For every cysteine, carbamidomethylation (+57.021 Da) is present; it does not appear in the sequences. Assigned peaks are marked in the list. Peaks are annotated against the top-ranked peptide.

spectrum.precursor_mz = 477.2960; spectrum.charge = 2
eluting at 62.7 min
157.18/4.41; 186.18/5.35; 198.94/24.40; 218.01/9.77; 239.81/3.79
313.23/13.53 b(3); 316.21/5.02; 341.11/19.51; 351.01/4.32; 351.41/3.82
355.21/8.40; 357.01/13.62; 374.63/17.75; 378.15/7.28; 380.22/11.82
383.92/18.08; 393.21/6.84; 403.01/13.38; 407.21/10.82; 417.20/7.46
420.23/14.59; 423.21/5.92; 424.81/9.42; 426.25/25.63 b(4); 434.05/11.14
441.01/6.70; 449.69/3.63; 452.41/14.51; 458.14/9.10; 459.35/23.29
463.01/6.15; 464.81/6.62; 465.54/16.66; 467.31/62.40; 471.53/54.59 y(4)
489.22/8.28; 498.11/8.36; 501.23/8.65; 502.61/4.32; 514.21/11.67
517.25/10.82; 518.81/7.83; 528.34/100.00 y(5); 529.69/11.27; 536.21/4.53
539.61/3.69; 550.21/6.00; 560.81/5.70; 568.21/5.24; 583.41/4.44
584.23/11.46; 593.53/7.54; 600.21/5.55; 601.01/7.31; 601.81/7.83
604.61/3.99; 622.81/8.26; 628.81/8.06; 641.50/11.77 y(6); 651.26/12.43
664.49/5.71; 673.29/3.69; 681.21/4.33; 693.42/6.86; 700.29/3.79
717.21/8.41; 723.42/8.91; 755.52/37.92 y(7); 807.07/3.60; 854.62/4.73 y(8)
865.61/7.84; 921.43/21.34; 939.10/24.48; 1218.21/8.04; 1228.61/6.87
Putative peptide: VVNLGPNLK
Probability correct: 99%
Mods: none
Chemical formula: C43H76N12O12
Theoretical neutral mass: 952.5706 Da
Mass error: +7.2 ppm
Share of listed intensity explained: 27%
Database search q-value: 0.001
Protein: Glycine betaine/proline betaine transport system, substrate-binding protein (dnm_029830, A0A975BK36)
Position in protein: 101-109
Protein's organism: Desulfonema magnum
Precursor neutral mass: 952.577 Da
Order not shown by the fragments: P6-K9

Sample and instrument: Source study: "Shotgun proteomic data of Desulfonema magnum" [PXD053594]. Sampled organism(s): Desulfonema magnum str. Montpellier. Sample conditions: material: cells; medium: 3-phenylpropanoate; extract: whole-cell lysate, in-solution tryptic digest (shotgun). The proteins had been digested by trypsin. The instrument used was Bruker Daltonics amaZon series. Fragment masses are of low resolution, good to about 0.5 m/z.